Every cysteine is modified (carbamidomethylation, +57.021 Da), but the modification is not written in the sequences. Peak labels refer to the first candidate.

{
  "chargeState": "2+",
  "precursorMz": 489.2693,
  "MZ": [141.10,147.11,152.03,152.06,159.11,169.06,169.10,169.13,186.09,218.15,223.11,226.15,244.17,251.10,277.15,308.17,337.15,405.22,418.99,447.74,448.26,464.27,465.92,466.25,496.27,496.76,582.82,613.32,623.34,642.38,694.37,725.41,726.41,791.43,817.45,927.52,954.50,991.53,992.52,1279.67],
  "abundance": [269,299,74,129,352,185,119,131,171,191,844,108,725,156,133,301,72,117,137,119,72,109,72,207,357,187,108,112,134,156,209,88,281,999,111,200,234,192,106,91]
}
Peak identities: y1 +K (147.11), y5 (623.34), y6 +A (694.37), y7 +P (791.43), y2-NH3 (277.15), b2-H2O (169.10), a2 (159.11)
Possible peptides: {"SVPALSEFK": "secure"}
Precursor error: +1.1 ppm
Bond coverage: 4 of 8
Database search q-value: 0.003
Source protein: Nuclear anchorage protein 1 (anc-1, Q9N4M4)
Protein's organism: Caenorhabditis elegans
Neutral mass: 976.524 Da
Residues whose order the peaks leave open: S1-V2, L5-F8

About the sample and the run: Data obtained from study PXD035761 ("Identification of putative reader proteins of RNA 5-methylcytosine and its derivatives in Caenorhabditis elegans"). Taxonomy: Caenorhabditis elegans. Recorded for this sample: material: whole worm lysate, RNA bait pulldown; time: gravid adult; medium: NGM plates with E. coli HB101. The peptides come from proteins digested with trypsin. The spectra were recorded on Q Exactive. Fragment m/z values are singly charged equivalents where a charge could be assigned, and as recorded otherwise.